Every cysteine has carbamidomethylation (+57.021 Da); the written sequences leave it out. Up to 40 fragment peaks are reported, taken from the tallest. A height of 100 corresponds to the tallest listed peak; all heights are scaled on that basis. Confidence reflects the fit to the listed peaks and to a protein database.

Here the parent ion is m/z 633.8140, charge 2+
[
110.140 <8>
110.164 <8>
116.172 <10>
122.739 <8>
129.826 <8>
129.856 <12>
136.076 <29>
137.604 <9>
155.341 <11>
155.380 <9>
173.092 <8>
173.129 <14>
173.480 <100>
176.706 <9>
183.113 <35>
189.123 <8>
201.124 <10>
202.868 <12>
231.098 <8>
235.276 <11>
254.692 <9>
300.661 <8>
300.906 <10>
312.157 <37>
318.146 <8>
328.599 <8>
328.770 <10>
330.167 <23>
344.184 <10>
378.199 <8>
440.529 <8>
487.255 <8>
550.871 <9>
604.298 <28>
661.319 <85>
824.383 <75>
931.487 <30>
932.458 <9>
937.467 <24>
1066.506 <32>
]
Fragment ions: 378.199 -> y4, 604.298 -> y6 +PE, 661.319 -> y7 +G, 824.383 -> y8 +Y, 937.467 -> y9 +I, 1066.506 -> y10 +E, 201.124 -> b2 +VT, 330.167 -> b3 +E, 183.113 -> b2-H2O, 312.157 -> b3-H2O, 173.129 -> a2, 231.098 -> TE internal, 318.146 -> YGP internal, 344.184 -> TEI internal, 136.076 -> immonium Y
Candidates:
* VTEIYGPESSGK (99%)
Mods: none; Molecular formula: C55H87N13O21; Theoretical neutral mass: 1265.6139 Da; Error: -0.4 ppm; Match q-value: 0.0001; From protein: Protein RecA (recA, P62214); Position in protein: 68-79; Organism: Nitratidesulfovibrio vulgaris; Neutral mass: 1265.613 Da; Order taken from the database: V1-T2, P7-E8, S9-K12

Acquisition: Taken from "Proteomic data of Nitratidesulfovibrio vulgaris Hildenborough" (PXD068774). The sample was obtained from Nitratidesulfovibrio vulgaris str. Hildenborough. Sample conditions: strain: Hildenborough DSM 644; material: whole cell pellet; treatment: no sulfamethoxazole; dose: 0 µM; medium: hydrogen, acetate, sulfate; time: day 31, late stationary phase; extract: tryptic digest of crude extract. Protease: trypsin. Acquisition details: instrument Orbitrap Fusion, fragmentation HCD.